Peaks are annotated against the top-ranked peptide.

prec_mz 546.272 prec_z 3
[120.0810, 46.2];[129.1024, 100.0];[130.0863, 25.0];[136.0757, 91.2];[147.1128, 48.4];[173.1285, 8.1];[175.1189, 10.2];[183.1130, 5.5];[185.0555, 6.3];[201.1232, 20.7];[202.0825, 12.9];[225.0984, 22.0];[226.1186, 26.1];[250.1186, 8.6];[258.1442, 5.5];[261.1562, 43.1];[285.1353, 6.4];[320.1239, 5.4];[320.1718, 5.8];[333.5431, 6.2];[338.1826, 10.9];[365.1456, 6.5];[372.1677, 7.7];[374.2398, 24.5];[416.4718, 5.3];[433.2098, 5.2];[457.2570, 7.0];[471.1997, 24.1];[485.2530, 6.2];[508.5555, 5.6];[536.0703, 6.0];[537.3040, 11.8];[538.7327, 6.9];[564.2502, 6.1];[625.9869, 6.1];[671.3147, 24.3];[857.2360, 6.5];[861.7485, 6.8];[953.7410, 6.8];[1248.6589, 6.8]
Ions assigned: 147.1128 = y1 +K, 261.1562 = y2 +N, 374.2398 = y3 +L, 537.3040 = y4 +Y, 201.1232 = b2 +LS, 338.1826 = b3 +H, 485.2530 = b4 +F, 671.3147 = b6 +AD, 129.1024 = y1-H2O, 130.0863 = y1-NH3, 183.1130 = b2-H2O, 320.1718 = b3-H2O, 173.1285 = a2, 457.2570 = a4, 202.0825 = int(SN), 225.0984 = int(SH), 285.1353 = int(HF), 365.1456 = int(SNY), 372.1677 = int(SHF), 471.1997 = int(HFAD), 120.0810 = imm(F), 136.0757 = imm(Y)
Best candidate: LSHFADLDSNYLNK 0.99
Modifications: none; Chemical formula: C73H109N19O24; Matched intensity: 80%; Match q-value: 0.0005; Precursor neutral mass: 1635.794 Da

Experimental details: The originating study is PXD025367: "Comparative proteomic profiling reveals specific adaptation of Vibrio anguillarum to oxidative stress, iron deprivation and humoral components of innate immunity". Origin (species): Vibrio anguillarum. Peptides were generated by digestion with trypsin. Measured on Q Exactive (HCD).